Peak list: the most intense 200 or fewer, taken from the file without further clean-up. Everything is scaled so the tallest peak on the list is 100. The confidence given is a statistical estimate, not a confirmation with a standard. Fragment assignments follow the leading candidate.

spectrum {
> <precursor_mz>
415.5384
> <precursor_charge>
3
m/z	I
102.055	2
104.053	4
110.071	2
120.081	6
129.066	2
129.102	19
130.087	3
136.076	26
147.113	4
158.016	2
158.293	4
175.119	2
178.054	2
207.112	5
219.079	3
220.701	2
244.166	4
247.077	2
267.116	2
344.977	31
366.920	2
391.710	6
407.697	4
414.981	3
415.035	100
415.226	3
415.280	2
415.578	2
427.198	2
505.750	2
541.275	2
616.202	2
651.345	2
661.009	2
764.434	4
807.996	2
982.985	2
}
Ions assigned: 147.113 [y1], 651.345 [y6], 764.434 [y7], 505.750 [y9(2+)], 541.275 [y10(2+)], 129.102 [y1-18], 130.087 [y1-17], 207.112 [a2], 104.053 [Imm-M], 136.076 [Imm-Y]
Shortlist:
1. YADMLAM[+15.9949]SAKK	secure
PTMs: oxidation on M7; Chemical formula: C53H89N13O17S2; Monoisotopic mass: 1243.5941 Da

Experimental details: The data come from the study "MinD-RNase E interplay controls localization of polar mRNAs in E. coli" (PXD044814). Source species: Escherichia coli. Recorded for this sample: strain: chi1488 (minicell-producing); material: minicells (cell poles); extract: anti-GFP pull-down of MS2-GFP-bound RNA, on-bead tryptic digest. Proteins were cut into peptides with trypsin. Data acquired on Q Exactive Plus. The peak lists were processed by MaxQuant, which moves fragments of known charge to their 1+ m/z.